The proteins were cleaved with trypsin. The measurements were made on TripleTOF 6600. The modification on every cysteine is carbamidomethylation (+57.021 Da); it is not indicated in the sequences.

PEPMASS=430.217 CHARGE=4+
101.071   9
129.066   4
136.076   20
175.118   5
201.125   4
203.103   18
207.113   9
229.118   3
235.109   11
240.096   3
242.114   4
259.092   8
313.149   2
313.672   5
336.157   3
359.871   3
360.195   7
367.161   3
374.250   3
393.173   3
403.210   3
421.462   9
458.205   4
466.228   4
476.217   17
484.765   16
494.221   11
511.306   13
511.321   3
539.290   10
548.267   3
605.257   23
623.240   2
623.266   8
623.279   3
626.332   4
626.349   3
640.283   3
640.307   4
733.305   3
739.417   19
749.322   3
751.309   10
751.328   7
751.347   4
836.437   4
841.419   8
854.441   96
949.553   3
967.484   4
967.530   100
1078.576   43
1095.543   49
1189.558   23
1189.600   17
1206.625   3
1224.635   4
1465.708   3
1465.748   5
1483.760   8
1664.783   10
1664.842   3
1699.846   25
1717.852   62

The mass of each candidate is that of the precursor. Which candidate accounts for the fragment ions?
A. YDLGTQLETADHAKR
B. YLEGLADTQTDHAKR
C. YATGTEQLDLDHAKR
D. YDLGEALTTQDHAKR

YATGTEQLDLDHAKR, labeled C. Ion matches (b and y): 5 for A, 5 for B, 16 for C and 5 for D.

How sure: very strong
Peak identities: y1 (175.118) | y3 (374.250) | y4 (511.306) | y5 (626.332) | y5^2+ (313.672) | y6 (739.417) | y7 (854.441) | y8 (967.530) | y10 (1224.635) | y13 (1483.760) | b2 (235.109) | b3 (336.157) | b4 (393.173) | b5 (494.221) | b6 (623.266) | b7 (751.328) | y7-18 (836.437) | y9-17 (1078.576) | y9-18^2+ (539.290) | y10-18 (1206.625) | y13-18 (1465.748) | b5-18 (476.217) | b6-18 (605.257) | b7-18 (733.305) | b11-18 (1189.558) | a2 (207.113) | a5 (466.228) | prec (1717.852) | int(LD-28) (201.125) | int(LD) (229.118) | immonium Q (101.071) | immonium Y (136.076)